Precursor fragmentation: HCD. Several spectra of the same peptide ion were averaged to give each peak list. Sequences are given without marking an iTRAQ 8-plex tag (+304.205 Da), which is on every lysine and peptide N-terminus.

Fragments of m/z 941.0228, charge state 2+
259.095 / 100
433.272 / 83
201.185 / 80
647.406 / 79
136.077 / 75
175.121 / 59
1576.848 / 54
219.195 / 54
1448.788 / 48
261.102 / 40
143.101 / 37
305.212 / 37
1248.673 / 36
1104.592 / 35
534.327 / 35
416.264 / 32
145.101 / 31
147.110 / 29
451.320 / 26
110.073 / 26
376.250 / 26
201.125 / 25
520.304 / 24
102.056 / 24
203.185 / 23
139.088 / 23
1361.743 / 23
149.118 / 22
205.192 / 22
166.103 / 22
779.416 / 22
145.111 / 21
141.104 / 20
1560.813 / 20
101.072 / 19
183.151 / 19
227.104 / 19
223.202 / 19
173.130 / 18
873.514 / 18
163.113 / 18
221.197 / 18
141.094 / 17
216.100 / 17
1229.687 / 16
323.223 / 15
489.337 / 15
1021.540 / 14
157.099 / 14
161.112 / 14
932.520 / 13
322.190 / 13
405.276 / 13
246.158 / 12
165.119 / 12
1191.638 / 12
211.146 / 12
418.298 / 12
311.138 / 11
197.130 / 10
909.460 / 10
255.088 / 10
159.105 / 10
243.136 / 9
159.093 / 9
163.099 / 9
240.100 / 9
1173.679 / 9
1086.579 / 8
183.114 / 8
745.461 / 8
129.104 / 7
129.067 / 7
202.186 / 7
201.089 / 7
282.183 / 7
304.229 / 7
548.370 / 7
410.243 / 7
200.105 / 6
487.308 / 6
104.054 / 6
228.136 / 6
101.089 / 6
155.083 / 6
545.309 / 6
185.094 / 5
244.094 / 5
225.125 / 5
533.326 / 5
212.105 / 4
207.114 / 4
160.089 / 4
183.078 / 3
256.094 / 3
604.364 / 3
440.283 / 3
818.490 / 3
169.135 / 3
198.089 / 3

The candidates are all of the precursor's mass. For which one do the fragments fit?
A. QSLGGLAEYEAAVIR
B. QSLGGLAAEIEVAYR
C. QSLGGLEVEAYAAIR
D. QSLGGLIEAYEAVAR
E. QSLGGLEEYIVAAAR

D, that is, QSLGGLIEAYEAVAR.

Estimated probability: 0.99
Annotated peaks: immonium Q at 101.072; immonium E at 102.056; immonium Y at 136.077; y1 at 175.121; LGG internal at 228.136; y2 at 246.158; intact tag at 305.212; a1 at 405.276; y4 at 416.264; b1 at 433.272; b2 at 520.304; y5 at 545.309; y7 at 779.416; p-NH3 2+ at 932.520; y9 at 1021.540; b9 at 1173.679; y11 at 1191.638; y12 at 1248.673; y13 at 1361.743; y14 at 1448.788